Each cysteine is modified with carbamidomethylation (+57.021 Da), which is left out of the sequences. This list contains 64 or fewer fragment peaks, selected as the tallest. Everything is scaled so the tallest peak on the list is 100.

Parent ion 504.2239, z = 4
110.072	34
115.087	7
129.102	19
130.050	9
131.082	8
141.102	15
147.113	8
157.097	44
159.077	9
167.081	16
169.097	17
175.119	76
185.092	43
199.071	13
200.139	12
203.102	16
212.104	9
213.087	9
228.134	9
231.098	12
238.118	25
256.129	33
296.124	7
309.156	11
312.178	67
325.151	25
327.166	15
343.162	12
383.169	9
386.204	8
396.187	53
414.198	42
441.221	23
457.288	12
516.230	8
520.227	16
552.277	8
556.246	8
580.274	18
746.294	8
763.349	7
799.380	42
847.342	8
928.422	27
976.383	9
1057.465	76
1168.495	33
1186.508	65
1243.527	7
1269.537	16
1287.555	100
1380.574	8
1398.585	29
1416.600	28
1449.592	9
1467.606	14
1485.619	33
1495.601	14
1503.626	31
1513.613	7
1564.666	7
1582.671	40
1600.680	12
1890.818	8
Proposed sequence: SPASAPSETEEESRDEHR (confidence 98%)
Modified residues: none | Mass error: -0.3 ppm | Share of listed intensity explained: 83% | Termini: one end was not made by the enzyme | Order not fixed by the main ion series: S1-P2
What each peak is:
110.072	34 (imm. H)
115.087	7 (?)
129.102	19 (?)
130.050	9 (?)
131.082	8 (int(AS-CO))
141.102	15 (int(PA-CO))
147.113	8 (?)
157.097	44 (a2)
159.077	9 (int(AS))
167.081	16 (b2-H2O)
169.097	17 (int(PA))
175.119	76 (y1)
185.092	43 (b2)
199.071	13 (?)
200.139	12 (?)
203.102	16 (int(ET-CO))
212.104	9 (?)
213.087	9 (int(ET-H2O))
228.134	9 (a3)
231.098	12 (int(ET))
238.118	25 (y5+++)
256.129	33 (b3)
296.124	7 (?)
309.156	11 (?)
312.178	67 (y2)
325.151	25 (b4-H2O)
327.166	15 (int(PASA))
343.162	12 (b4)
383.169	9 (?)
386.204	8 (a5)
396.187	53 (b5-H2O)
414.198	42 (b5)
441.221	23 (y3)
457.288	12 (?)
516.230	8 (?)
520.227	16 (y8-H2O++)
552.277	8 (?)
556.246	8 (y4)
580.274	18 (b7-H2O)
746.294	8 (?)
763.349	7 (?)
799.380	42 (y6)
847.342	8 (?)
928.422	27 (y7)
976.383	9 (?)
1057.465	76 (y8)
1168.495	33 (y9-H2O)
1186.508	65 (y9)
1243.527	7 (?)
1269.537	16 (y10-H2O)
1287.555	100 (y10)
1380.574	8 (?)
1398.585	29 (y11-H2O)
1416.600	28 (y11)
1449.592	9 (?)
1467.606	14 (?)
1485.619	33 (y12-H2O)
1495.601	14 (?)
1503.626	31 (y12)
1513.613	7 (?)
1564.666	7 (?)
1582.671	40 (y13-H2O)
1600.680	12 (y13)
1890.818	8 (?)

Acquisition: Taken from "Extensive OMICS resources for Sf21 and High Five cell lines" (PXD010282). Organisms in this study: Spodoptera frugiperda and Trichoplusia ni. Recorded for this sample: strain: Sf21; material: cells; extract: tryptic peptides, high pH reversed-phase prefractionated; method: MaxQuant Andromeda peak list, HCD FTMS. Proteolytic enzyme: trypsin. Processing: isotope clusters collapsed and converted to charge 1; other peaks left as measured.